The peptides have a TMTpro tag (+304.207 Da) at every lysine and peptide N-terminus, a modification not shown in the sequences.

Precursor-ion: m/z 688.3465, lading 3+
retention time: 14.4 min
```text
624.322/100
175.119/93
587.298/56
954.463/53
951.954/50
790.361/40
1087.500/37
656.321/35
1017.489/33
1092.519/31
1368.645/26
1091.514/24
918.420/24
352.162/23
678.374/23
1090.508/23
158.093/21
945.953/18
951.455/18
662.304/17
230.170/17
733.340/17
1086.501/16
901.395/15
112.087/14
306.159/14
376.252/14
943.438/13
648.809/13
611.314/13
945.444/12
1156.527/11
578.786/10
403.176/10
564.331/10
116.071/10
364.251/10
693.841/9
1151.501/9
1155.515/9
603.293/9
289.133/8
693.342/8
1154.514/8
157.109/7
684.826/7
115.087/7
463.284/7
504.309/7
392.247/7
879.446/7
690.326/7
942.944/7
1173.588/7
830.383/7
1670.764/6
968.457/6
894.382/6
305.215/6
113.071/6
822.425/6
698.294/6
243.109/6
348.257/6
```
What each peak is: 175.119 y1 | 587.298 y11++ | 790.361 y8 | 1017.489 y10 | 1368.645 y13-NH3 | 918.420 y9 | 678.374 b4 | 158.093 y1-NH3 | 662.304 y6 | 733.340 y7 | 901.395 y9-NH3 | 112.087 Imm-R-NH3 | 306.159 y2 | 376.252 b1 | 578.786 y11-NH3++ | 403.176 y3-NH3 | 564.331 b3 | 693.841 y13++ iso1 | 289.133 y2-NH3 | 693.342 y13++ | 157.109 y1-H2O | 684.826 y13-NH3++ | 463.284 b2 | 879.446 b15++ | 1173.588 y11 | 1670.764 y16-NH3 | 305.215 tag ion | 822.425 b14++ | 243.109 int QN | 348.257 a1
Best hit: ASTNPDRVQGAGGQNMR
Match confidence: confident
PTMs: only the fixed ones
Elemental formula: C76[13C]7H140N28[15N]2O29S
Calculated mass: 2062.0299 Da
Intensity explained: 46%
Bonds covered: 13 of 16
Neutral mass: 2062.018 Da

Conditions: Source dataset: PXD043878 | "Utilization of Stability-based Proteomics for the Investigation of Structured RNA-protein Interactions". Organism(s): Homo sapiens. Sample details: strain: LNCaP; material: nuclear lysate. enzyme=trypsin. The fragmentation method was HCD, and the measurements were made on Orbitrap Exploris 480.